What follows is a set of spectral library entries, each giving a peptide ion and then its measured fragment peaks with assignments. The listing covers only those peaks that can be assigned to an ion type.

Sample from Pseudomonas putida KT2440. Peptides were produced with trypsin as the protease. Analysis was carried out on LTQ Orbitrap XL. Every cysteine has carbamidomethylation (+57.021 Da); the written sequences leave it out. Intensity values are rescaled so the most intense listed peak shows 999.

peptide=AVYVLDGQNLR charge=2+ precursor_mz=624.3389
- 136.075 (999) [imm Y];
- 143.117 (393) [a2];
- 171.112 (238) [b2];
- 175.119 (101) [y1];
- 235.143 (457) [int(VY-CO)];
- 263.139 (236) [int(VY)];
- 334.175 (534) [b3];
- 433.242 (56) [b4];
- 587.325 (430) [y5];
- 702.349 (525) [y6];
- 815.433 (819) [y7];
- 914.499 (300) [y8];
- 1077.561 (203) [y9]
Est. probability: 99%